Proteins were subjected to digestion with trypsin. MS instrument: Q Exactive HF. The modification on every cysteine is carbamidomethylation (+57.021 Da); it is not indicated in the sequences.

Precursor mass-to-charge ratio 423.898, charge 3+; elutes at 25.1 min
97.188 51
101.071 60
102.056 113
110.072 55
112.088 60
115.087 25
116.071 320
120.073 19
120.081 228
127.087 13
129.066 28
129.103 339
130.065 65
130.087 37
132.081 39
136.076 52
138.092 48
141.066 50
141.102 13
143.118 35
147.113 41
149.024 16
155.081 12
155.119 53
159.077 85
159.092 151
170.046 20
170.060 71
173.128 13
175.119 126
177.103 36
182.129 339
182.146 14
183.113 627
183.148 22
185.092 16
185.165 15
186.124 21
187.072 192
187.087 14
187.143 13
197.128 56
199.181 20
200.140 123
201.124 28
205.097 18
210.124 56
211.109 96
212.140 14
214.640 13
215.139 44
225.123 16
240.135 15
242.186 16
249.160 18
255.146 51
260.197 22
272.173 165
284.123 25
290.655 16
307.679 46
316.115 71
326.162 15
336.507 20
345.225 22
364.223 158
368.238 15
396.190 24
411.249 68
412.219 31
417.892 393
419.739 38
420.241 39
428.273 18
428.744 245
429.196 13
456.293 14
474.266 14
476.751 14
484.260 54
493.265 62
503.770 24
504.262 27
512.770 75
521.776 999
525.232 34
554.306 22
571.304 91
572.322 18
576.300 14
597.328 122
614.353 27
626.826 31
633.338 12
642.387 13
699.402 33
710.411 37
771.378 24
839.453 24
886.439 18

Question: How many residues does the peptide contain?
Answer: A total of 10 residues.

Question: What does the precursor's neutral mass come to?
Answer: The calculation (m/z − 1.00728) × 3 returns 1268.672 Da.

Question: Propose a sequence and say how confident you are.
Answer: QVGEELWRPR - 99%

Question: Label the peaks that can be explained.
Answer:
175.119,y(1)
272.173,y(2)
428.273,y(3)
214.640,y(3)^2+
614.353,y(4)
307.679,y(4)^2+
364.223,y(5)^2+
428.744,y(6)^2+
493.265,y(7)^2+
521.776,y(8)^2+
571.304,y(9)^2+
255.146,y(2)-NH3
411.249,y(3)-NH3
597.328,y(4)-NH3
710.411,y(5)-NH3
839.453,y(6)-NH3
419.739,y(6)-H2O^2+
484.260,y(7)-H2O^2+
512.770,y(8)-H2O^2+
210.124,b(2)-H2O
211.109,b(2)-NH3
396.190,b(4)-H2O
525.232,b(5)-H2O
101.071,a(1)
200.140,a(2)
417.892,prec-H2O^3+
159.077,int GE-CO
187.072,int GE
316.115,int GEE
429.196,int GEEL
102.056,imm. E
112.088,imm. R-NH3
159.092,imm. W
420.241,y(6)-H2O^2+ isotope

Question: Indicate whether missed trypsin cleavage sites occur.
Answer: Zero.

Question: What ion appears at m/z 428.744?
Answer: The ion observed at m/z 428.744 is y(6)^2+. It represents the last 6 residues (ELWRPR), charge 2+.

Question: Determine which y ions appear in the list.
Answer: y1, y2, y3, y4, y5, y6, y7, y8 and y9.

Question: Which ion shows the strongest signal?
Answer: The identity of the m/z 521.776 peak is y(8)^2+: the last 8 residues (GEELWRPR), charge 2+.